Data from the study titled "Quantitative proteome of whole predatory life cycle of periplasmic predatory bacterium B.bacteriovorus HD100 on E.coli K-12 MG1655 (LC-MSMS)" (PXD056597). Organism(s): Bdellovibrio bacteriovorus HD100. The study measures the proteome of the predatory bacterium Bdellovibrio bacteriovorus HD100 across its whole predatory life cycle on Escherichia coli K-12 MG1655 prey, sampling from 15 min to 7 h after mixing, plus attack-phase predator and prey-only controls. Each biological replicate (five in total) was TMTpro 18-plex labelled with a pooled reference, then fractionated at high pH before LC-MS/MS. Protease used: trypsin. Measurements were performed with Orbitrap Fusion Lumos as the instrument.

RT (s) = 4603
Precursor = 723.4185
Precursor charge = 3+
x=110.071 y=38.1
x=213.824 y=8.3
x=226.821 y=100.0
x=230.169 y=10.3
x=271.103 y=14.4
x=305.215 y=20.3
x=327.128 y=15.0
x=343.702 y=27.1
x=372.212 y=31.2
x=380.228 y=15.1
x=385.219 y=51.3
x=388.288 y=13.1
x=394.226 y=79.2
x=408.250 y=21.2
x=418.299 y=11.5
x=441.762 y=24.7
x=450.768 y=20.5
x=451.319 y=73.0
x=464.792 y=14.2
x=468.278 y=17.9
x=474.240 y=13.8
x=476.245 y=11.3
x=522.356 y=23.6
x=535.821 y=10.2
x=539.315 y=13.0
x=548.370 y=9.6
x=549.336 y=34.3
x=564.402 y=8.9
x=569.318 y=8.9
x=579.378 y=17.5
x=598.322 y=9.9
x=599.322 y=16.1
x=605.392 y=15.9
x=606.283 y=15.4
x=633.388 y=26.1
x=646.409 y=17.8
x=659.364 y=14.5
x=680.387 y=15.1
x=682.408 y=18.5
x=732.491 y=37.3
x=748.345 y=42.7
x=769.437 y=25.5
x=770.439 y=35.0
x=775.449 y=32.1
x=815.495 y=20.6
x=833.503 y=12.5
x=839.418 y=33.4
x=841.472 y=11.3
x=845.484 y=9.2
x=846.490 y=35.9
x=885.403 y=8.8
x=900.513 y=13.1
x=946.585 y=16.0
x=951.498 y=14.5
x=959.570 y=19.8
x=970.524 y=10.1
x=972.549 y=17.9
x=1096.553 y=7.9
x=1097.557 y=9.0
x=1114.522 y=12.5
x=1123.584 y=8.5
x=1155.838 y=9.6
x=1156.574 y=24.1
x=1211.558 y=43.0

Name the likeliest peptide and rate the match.
(tmtpro)-IGTGISLVATGDVDNK(tmtpro)
Confidence in the match: confident, 99%

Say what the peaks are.
tag ion at 305.215, b1 at 418.299, y1 at 451.319, a3 at 548.370, a4 at 605.392, b4 at 633.388, y10-H2O++ at 659.364, y3 at 680.387, b6-H2O at 815.495, b6 at 833.503, b7 at 946.585, y6 at 951.498, y8 at 1123.584